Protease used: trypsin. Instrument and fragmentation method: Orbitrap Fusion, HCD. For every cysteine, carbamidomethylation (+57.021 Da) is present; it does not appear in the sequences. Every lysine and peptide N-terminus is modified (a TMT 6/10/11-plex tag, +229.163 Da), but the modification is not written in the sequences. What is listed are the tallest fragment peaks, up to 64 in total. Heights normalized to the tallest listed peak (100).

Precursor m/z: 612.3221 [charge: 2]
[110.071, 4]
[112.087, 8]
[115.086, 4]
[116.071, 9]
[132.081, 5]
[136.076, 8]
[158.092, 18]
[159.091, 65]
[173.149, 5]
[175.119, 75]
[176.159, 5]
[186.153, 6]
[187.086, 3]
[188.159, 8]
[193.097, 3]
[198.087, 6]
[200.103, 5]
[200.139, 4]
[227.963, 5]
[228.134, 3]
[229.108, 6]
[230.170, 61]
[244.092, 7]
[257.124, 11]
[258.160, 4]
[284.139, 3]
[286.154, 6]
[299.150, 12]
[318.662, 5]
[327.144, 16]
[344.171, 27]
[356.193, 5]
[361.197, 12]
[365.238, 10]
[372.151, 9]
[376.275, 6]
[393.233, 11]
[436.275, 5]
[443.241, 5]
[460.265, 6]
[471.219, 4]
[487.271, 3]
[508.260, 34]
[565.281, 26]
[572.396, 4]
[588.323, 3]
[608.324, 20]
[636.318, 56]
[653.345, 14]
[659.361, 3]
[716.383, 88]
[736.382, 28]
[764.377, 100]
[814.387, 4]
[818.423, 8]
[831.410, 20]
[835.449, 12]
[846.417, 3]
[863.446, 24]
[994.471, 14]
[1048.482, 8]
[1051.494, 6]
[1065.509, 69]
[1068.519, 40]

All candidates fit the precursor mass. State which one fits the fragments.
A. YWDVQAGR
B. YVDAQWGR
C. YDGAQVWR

C, which is YDGAQVWR. b and y ions that find a matching peak: 3 for A, 3 for B and 13 for C.

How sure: 99%
Fragment assignments: y1+ 175.12, y2+ 361.20, y3+ 460.27, y4+ 588.32, y5+ 659.36, y6+ 716.38, y7+ 831.41, b1+ 393.23, b2+ 508.26, b3+ 565.28, b4+ 636.32, b5+ 764.38, b6+ 863.45, y1-NH3+ 158.09, y2-NH3+ 344.17, y3-NH3+ 443.24, y4-NH3++ 286.15, y7-NH3+ 814.39, b6-NH3+ 846.42, a1+ 365.24, a4+ 608.32, a5+ 736.38, a6+ 835.45, AQ internal 200.10, QV-CO internal 200.14, QV internal 228.13, DGA internal 244.09, GAQ internal 257.12, GAQV internal 356.19, DGAQ internal 372.15, Imm-R-NH3 112.09, Imm-Y 136.08, Imm-W 159.09, tag ion 230.17